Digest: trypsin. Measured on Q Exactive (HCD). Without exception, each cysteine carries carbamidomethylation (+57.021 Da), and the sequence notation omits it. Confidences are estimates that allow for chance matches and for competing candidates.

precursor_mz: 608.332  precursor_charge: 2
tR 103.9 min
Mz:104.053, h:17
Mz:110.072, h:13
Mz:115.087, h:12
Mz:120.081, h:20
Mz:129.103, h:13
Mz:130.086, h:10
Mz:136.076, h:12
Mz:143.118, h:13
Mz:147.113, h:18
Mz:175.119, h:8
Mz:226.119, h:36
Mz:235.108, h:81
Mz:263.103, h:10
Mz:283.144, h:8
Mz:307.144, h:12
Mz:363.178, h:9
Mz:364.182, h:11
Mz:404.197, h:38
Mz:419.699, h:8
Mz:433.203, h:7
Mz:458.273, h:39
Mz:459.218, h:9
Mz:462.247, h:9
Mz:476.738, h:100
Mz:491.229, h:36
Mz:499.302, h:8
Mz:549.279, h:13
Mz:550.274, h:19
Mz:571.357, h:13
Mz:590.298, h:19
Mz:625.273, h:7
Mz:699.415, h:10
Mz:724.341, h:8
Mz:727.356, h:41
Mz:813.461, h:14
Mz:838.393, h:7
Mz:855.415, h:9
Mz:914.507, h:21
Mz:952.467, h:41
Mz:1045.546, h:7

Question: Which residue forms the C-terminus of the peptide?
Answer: It is arginine (R).

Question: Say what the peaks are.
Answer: 104.053 imm M, 143.118 a2, 175.119 y1, 458.273 y4, 571.357 y5, 699.415 y6, 813.461 y7, 914.507 y8, 1045.546 y9

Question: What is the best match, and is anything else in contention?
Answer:
1) GLMTNQLPSVR - almost certain, 99%

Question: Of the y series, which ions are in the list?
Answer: y1, y4, y5, y6, y7, y8 and y9.

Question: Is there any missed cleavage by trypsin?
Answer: No missed cleavages.